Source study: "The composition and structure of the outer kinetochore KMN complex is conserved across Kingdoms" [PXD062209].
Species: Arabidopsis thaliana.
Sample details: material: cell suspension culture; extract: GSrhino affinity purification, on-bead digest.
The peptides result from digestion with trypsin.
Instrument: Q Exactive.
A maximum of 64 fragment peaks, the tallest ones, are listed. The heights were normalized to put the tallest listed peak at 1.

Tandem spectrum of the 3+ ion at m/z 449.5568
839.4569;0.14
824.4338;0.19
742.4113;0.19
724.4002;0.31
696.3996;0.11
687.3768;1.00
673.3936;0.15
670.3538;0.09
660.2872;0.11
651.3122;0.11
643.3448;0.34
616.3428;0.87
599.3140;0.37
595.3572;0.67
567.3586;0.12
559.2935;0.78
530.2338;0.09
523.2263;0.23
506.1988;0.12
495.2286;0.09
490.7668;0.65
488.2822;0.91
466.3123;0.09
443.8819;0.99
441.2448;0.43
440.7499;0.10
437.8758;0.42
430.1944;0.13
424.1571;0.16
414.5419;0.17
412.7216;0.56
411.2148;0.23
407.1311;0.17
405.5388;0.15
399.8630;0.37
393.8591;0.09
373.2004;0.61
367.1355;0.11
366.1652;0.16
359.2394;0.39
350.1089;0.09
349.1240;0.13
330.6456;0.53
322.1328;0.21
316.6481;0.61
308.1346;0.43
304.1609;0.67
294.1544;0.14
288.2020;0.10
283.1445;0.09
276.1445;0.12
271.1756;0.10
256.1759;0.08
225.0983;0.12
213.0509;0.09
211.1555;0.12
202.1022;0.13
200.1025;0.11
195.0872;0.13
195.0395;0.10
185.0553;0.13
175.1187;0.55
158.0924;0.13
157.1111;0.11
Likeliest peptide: DNHGVHAQEALR (99%)
Mods: none | Calculated mass: 1345.6487 Da | Error: -0.1 ppm | Matched intensity: 63% | Bonds covered: 11 of 11 | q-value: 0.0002 | Observed mass: 1345.649 Da
Assigned peaks:
839.4569;0.14 (n/a)
824.4338;0.19 (y7)
742.4113;0.19 (n/a)
724.4002;0.31 (n/a)
696.3996;0.11 (n/a)
687.3768;1.00 (y6)
673.3936;0.15 (n/a)
670.3538;0.09 (y6-NH3)
660.2872;0.11 (b6)
651.3122;0.11 (n/a)
643.3448;0.34 (n/a)
616.3428;0.87 (y5)
599.3140;0.37 (y5-NH3)
595.3572;0.67 (n/a)
567.3586;0.12 (n/a)
559.2935;0.78 (y10²⁺)
530.2338;0.09 (b10²⁺)
523.2263;0.23 (b5)
506.1988;0.12 (b5-NH3)
495.2286;0.09 (a5)
490.7668;0.65 (y9²⁺)
488.2822;0.91 (y4)
466.3123;0.09 (n/a)
443.8819;0.99 (p-NH3³⁺)
441.2448;0.43 (n/a)
440.7499;0.10 (n/a)
437.8758;0.42 (n/a)
430.1944;0.13 (b8²⁺)
424.1571;0.16 (b4)
414.5419;0.17 (n/a)
412.7216;0.56 (y7²⁺)
411.2148;0.23 (y11³⁺)
407.1311;0.17 (b4-NH3)
405.5388;0.15 (n/a)
399.8630;0.37 (n/a)
393.8591;0.09 (n/a)
373.2004;0.61 (y10³⁺)
367.1355;0.11 (b3)
366.1652;0.16 (b7²⁺)
359.2394;0.39 (y3)
350.1089;0.09 (b3-NH3)
349.1240;0.13 (b3-H2O)
330.6456;0.53 (b6²⁺)
322.1328;0.21 (b6-NH3²⁺)
316.6481;0.61 (n/a)
308.1346;0.43 (n/a)
304.1609;0.67 (n/a)
294.1544;0.14 (HGV internal)
288.2020;0.10 (y2)
283.1445;0.09 (n/a)
276.1445;0.12 (n/a)
271.1756;0.10 (y2-NH3)
256.1759;0.08 (n/a)
225.0983;0.12 (n/a)
213.0509;0.09 (b2-NH3)
211.1555;0.12 (n/a)
202.1022;0.13 (n/a)
200.1025;0.11 (AQ internal)
195.0872;0.13 (HG internal)
195.0395;0.10 (n/a)
185.0553;0.13 (n/a)
175.1187;0.55 (y1)
158.0924;0.13 (y1-NH3)
157.1111;0.11 (n/a)